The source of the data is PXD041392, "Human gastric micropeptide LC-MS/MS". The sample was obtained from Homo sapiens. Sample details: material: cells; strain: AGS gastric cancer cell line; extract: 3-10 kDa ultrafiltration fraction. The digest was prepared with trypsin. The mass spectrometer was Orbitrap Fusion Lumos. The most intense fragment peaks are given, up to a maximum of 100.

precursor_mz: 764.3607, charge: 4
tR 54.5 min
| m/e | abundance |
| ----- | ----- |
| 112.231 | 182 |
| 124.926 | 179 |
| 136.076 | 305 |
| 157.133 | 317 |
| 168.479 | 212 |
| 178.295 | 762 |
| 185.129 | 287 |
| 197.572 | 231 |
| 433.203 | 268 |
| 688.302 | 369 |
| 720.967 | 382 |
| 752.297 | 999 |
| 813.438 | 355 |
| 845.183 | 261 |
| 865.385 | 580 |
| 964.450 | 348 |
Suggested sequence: ALYDAELSQMQTHISDTSVVLSM(+15.99)DNNR
How sure: 60%
Could also be: n/a
Precursor neutral mass: 3053.414 Da
Annotated peaks:
136.076: immonium Y
157.133: a2+
185.129: b2+
433.203: y7++
688.302: y6-CH4SO+
752.297: y6+
865.385: y7+
964.450: y8+